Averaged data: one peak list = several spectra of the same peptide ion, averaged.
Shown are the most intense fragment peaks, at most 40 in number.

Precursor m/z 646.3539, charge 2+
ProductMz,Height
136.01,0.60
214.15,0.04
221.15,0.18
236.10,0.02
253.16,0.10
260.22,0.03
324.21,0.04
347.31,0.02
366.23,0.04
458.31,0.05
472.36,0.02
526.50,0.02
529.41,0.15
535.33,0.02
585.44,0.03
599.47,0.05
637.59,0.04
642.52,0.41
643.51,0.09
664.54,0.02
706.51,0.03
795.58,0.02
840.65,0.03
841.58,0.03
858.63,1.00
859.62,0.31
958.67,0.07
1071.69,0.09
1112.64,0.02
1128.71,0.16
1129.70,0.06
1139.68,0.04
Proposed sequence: YGNVTDLQILR
Probability correct: 99%
PTMs: none
Elemental formula: C57H94N16O18
Calculated monoisotopic mass: 1290.6932 Da
Backbone bonds with an ion: 6 of 10
Order taken from the database: N3-V4, Q8-R11
Explained peaks: 221.15 (b2), 529.41 (y4), 535.33 (b5), 637.59 (precursor-18^2+), 642.52 (y5), 643.51 (y5 isotope), 840.65 (y7-18), 858.63 (y7), 859.62 (y7 isotope), 1071.69 (y9), 1128.71 (y10), 1129.70 (y10 isotope)

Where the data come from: The sample comes from Zea mays. Note that fragmentation was by HCD. MS2 resolution: low (0.5 m/z tolerance).